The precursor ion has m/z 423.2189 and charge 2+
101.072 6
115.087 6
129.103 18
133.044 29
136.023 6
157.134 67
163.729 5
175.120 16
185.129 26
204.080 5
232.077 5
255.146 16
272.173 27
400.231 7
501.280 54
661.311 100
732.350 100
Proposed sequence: IAC(+57.02)TQPR
Estimated confidence: firm, 99%
Other possibilities: none in contention
Chemical formula: C34H60N12O11S | Precursor error: +0.9 ppm | Explained intensity: 93% | Species: Homo sapiens
Peaks accounted for:
101.072 6 immonium Q
115.087 6 unassigned
129.103 18 unassigned
133.044 29 immonium C(cam)
136.023 6 unassigned
157.134 67 a2
163.729 5 unassigned
175.120 16 y1
185.129 26 b2
204.080 5 internal AC(+57.02)-CO
232.077 5 internal AC(+57.02)
255.146 16 y2-NH3
272.173 27 y2
400.231 7 y3
501.280 54 y4
661.311 100 y5
732.350 100 y6

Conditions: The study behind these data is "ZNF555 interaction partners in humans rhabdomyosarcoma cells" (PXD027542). Sample from Homo sapiens. The enzyme used for digestion was trypsin. Spectra were acquired by HCD fragmentation; the instrument was Q Exactive HF.